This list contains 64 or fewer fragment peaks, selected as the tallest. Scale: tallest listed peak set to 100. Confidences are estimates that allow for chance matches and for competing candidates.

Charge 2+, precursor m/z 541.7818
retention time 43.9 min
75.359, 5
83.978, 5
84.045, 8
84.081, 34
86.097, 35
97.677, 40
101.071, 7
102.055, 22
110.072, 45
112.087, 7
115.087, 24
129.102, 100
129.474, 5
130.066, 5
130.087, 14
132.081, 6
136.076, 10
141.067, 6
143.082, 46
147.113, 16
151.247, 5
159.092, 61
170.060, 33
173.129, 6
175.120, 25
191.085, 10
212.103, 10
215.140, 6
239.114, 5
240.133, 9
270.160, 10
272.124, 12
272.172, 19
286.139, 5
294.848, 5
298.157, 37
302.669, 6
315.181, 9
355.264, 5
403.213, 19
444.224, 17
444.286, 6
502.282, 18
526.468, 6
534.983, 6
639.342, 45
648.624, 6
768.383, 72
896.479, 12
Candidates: {"WKEHVMPR": "99%"}
Modified residues: none
Formula: C49H75N15O11S
Monoisotopic mass: 1081.5491 Da
Intensity explained: 49%
Bond coverage: 7 of 7
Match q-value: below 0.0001
Species: Leishmania tarentolae
Peak annotations:
175.120 y_1
272.172 y_2
403.213 y_3
502.282 y_4
639.342 y_5
768.383 y_6
896.479 y_7
315.181 b_2
444.224 b_3
298.157 b_2-17
84.045 imm(E-18)
84.081 imm(K-17)
102.055 imm(E)
110.072 imm(H)
112.087 imm(R-17)
159.092 imm(W)

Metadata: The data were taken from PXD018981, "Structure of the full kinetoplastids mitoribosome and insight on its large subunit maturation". Species in the dataset: Leishmania tarentolae and Trypanosoma cruzi cruzi. Proteins were cut into peptides with trypsin. Which instrument and fragmentation? Q Exactive and HCD.